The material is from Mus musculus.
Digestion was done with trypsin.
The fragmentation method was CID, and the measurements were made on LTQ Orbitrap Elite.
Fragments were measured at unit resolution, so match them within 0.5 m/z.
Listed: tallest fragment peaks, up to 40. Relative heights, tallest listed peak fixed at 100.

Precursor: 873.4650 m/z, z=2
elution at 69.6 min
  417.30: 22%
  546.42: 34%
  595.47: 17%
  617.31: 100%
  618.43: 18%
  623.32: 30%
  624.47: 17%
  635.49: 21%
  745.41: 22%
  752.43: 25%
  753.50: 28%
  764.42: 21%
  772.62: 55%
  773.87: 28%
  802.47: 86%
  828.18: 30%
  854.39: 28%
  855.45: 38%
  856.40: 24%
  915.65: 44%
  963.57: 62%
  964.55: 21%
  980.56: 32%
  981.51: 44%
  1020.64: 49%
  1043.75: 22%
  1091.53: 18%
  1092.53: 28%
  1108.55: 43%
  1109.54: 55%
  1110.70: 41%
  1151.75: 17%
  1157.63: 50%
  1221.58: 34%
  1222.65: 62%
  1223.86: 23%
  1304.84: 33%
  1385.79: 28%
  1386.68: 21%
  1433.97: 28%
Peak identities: {"y5": 617.31, "y6": 802.47, "y9": 1157.63, "y7": 915.65, "y4": 546.42, "y10": 1304.84, "y11": 1433.97, "y3": 417.30, "y8": 1043.75, "y5 isotope": 618.43}
Possible sequences:
  AQLEFNQIK(+57.02)AEIER (prob. 0.75)
Neutral mass: 1744.915 Da